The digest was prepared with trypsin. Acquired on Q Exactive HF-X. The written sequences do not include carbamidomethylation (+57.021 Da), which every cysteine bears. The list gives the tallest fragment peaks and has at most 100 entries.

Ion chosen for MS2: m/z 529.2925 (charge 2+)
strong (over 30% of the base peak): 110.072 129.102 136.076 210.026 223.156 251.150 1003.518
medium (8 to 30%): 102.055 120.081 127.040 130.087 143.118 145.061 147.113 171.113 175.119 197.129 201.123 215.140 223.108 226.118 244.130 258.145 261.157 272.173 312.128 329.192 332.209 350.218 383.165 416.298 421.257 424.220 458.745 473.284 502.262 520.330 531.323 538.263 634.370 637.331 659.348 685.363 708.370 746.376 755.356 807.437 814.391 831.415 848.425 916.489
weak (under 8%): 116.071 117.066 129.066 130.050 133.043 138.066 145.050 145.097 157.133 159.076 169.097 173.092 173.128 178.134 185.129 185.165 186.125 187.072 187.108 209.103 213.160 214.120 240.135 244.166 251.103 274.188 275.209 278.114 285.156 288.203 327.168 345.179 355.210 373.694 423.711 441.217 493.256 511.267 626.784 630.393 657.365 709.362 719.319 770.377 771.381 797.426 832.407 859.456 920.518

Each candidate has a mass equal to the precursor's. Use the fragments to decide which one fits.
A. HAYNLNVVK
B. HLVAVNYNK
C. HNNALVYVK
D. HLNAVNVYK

B (HLVAVNYNK). For the b and y ions, the match counts are 3 for A, 14 for B, 2 for C and 4 for D.

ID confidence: 99%
Peaks accounted for: 147.113 (y1), 261.157 (y2), 424.220 (y3), 538.263 (y4), 637.331 (y5), 708.370 (y6), 807.437 (y7), 920.518 (y8), 251.150 (b2), 350.218 (b3), 421.257 (b4), 520.330 (b5), 634.370 (b6), 797.426 (b7), 129.102 (y1-H2O), 130.087 (y1-NH3), 244.130 (y2-NH3), 332.209 (b3-H2O), 223.156 (a2), 285.156 (internal-AVN), 110.072 (immonium H), 136.076 (immonium Y)